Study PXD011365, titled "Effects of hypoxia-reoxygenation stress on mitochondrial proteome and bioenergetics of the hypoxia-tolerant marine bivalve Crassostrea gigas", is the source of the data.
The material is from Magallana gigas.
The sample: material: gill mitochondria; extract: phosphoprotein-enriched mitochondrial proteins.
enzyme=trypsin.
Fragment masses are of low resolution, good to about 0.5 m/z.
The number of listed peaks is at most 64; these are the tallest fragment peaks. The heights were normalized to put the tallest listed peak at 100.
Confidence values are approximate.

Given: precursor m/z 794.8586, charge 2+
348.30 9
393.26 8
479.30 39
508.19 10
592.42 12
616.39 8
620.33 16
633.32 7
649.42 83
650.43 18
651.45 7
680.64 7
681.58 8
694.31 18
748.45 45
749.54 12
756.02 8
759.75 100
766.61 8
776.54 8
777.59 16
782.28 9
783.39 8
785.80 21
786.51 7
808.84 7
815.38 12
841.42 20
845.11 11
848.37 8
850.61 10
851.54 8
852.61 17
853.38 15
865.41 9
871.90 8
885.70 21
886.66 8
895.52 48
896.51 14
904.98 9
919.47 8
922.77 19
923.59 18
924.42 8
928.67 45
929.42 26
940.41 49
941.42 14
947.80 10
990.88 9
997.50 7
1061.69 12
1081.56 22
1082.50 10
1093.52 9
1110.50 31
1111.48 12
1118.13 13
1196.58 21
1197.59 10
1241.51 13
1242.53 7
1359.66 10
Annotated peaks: y3 +NSK = 348.30; y4 +M = 479.30; y5 +I = 592.42; y6 +G = 649.42; y7 +V = 748.45; y8 +F = 895.52; y9 +W = 1081.56; y10 +D = 1196.58; y11 +Y = 1359.66; y11^2 = 680.64; b3 +NDY = 393.26; b4 +D = 508.19; b5 +W = 694.31; b6 +F = 841.42; b7 +V = 940.41; b8 +G = 997.50; b9 +I = 1110.50; b10 +M = 1241.51; b9-NH3 = 1093.52; prec-H2O^2 = 785.80; y6 isotope = 650.43; y7 isotope = 749.54; y8 isotope = 896.51; b7 isotope = 941.42; y9 isotope = 1082.50; b9 isotope = 1111.48; y10 isotope = 1197.59; b10 isotope = 1242.53
Best match: NDYDWFVGIMNSK, 0.99
Mods: none
Matched intensity: 53%
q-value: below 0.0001
Precursor neutral mass: 1587.703 Da
Order taken from the database: N1-D2, N11-K13